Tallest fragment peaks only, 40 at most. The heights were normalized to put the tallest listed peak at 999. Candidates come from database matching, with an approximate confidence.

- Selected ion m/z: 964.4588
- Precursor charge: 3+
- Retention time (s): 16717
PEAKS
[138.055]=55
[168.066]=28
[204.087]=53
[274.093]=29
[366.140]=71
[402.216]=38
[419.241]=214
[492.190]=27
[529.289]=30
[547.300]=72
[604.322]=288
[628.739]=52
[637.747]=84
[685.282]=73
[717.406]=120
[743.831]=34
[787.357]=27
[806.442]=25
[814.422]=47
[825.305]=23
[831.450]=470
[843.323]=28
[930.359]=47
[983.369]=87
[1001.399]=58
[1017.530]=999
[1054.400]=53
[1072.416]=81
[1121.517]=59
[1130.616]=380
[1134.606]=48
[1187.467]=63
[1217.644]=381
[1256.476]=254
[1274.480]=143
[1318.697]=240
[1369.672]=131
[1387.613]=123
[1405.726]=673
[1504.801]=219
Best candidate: TTSDYM[Oxidation]QSAADSLVSTSLWNIGQPFR
Confidence: confident
Could also be: none
PTMs: oxidation on M6; Formula: C125H191N33O44S; Calculated monoisotopic mass: 2890.3443 Da; Precursor error: +3.5 ppm; Cleavages seen: 17 of 25; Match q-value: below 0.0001; Precursor neutral mass: 2890.355 Da; Stretches of unproven order: T1-Q7, P24-R26
Interpreted peaks:
* 419.241 = y(3)+
* 547.300 = y(4)+
* 604.322 = y(5)+
* 717.406 = y(6)+
* 831.450 = y(7)+
* 1017.530 = y(8)+
* 1130.616 = y(9)+
* 1217.644 = y(10)+
* 1318.697 = y(11)+
* 1405.726 = y(12)+
* 1504.801 = y(13)+
* 843.323 = b(7)+
* 930.359 = b(8)+
* 1001.399 = b(9)+
* 1072.416 = b(10)+
* 1187.467 = b(11)+
* 1274.480 = b(12)+
* 402.216 = y(3)-NH3+
* 529.289 = y(4)-H2O+
* 814.422 = y(7)-NH3+
* 825.305 = b(7)-H2O+
* 1256.476 = b(12)-H2O+

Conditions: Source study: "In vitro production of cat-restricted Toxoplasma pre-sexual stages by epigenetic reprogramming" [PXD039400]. The study's record names Homo sapiens and Toxoplasma gondii RH. Sample conditions: strain: RH AP2XII-1 mAID / AP2XI-2 mAID; material: infected human foreskin fibroblast cells; genotype: AP2XII-1 and AP2XI-2 conditional double knockdown (auxin-inducible degron); treatment: indole-3-acetic acid (AP2 depletion); time: 48 h; medium: DMEM with 10% fetal bovine serum. Proteins were cut into peptides with trypsin. The experiment used Q Exactive HF as its mass spectrometer.